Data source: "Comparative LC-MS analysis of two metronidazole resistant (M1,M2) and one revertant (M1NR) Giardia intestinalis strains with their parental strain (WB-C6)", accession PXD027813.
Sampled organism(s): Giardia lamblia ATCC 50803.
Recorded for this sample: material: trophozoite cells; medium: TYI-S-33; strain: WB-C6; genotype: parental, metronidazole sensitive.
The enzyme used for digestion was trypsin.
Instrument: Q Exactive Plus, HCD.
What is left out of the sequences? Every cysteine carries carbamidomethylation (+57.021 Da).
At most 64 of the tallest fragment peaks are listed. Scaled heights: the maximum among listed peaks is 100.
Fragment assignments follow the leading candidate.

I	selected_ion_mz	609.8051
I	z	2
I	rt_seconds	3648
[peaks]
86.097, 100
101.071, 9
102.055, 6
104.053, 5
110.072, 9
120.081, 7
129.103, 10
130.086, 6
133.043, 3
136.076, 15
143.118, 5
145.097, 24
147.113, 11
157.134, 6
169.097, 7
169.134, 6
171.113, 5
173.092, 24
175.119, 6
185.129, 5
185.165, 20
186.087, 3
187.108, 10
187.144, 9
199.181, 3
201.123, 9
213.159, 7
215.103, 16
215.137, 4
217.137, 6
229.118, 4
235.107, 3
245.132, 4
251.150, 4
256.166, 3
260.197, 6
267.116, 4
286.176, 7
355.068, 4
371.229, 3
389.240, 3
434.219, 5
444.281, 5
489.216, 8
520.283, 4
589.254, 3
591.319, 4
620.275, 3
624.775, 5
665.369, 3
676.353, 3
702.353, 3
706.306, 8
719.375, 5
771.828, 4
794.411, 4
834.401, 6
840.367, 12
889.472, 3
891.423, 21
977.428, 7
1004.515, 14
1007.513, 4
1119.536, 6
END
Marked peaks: 147.11 -> y(1) +K, 260.20 -> y(2) +L, 389.24 -> y(3) +E, 520.28 -> y(4) +M, 591.32 -> y(5) +A, 719.38 -> y(6) +Q, 834.40 -> y(7) +D, 891.42 -> y(8) +G, 1004.52 -> y(9) +L, 1119.54 -> y(10) +D, 215.10 -> b(2) +VD, 129.10 -> y(1)-H2O, 130.09 -> y(1)-NH3, 371.23 -> y(3)-H2O, 702.35 -> y(6)-NH3, 187.11 -> a(2), 143.12 -> int. LG-CO, 171.11 -> int. LG, 201.12 -> int. DL-CO, 229.12 -> int. DL, 86.10 -> immonium L/I, 101.07 -> immonium Q, 102.06 -> immonium E, 104.05 -> immonium M
Peptide candidates: {"VDLGDQAMELK": "99%"}
PTMs: none
Calculated monoisotopic mass: 1217.5962 Da
Intensity explained: 50%
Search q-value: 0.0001
Species: Giardia intestinalis
Order taken from the database: none
Probable second peptide in the scan: TALMYAAEHGYADCVR, charge 3, m/z 609.94; its peaks: 173.09 -> b(2), 175.12 -> y(1), 286.18 -> b(3), 434.22 -> y(3), 840.37 -> y(7), 977.43 -> y(8)